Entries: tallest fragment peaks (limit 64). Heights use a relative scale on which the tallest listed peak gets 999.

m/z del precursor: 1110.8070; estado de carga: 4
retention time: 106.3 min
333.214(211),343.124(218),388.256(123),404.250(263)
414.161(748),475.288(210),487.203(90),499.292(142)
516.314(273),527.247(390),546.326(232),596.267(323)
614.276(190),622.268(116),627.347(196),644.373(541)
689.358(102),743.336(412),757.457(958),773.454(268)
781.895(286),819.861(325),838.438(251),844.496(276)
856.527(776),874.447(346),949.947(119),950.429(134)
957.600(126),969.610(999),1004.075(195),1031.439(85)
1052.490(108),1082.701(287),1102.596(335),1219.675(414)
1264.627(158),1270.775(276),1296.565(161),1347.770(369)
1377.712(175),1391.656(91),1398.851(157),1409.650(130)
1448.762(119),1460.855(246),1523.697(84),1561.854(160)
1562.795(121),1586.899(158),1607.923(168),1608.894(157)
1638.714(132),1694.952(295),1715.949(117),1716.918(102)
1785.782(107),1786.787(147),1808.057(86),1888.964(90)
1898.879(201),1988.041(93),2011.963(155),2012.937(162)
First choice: YSEELKSSQDELNDFIIQLDEEVEGMQSTILVLQQQLK, very high, 99%
Formula: C193H311N47O70S; Monoisotopic mass: 4439.1942 Da; Intensity explained: 43%; Protein's organism: Mus musculus; Measured neutral mass: 4439.199 Da; Order taken from the database: Y1-L5, K6-Q9, D10-E11, Q18-V23, G25-Q27, S28-T29, Q36-K38
Peak assignments:
m/z 388.256: y3
m/z 516.314: y4
m/z 644.373: y5
m/z 757.457: y6
m/z 856.527: y7
m/z 969.610: y8
m/z 1082.701: y9
m/z 1270.775: y11
m/z 1586.899: y14
m/z 1715.949: y15
m/z 622.268: b5
m/z 1052.490: b9
m/z 1296.565: b11
m/z 1409.650: b12
m/z 1523.697: b13
m/z 1638.714: b14
m/z 819.861: b14²⁺
m/z 1785.782: b15
m/z 1898.879: b16
m/z 949.947: b16²⁺
m/z 2011.963: b17
m/z 499.292: y4-NH3
m/z 627.347: y5-NH3
m/z 487.203: internal-LDEE
m/z 1786.787: b15 isotope

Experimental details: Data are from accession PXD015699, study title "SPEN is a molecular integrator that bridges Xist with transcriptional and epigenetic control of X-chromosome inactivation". The sample under study is from Mus musculus. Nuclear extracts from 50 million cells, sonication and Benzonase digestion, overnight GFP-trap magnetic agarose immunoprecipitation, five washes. Sample conditions: material: nuclear extract; extract: GFP-trap immunoprecipitate. Enzyme used for proteolysis: trypsin. Instrument: Q Exactive HF-X, HCD.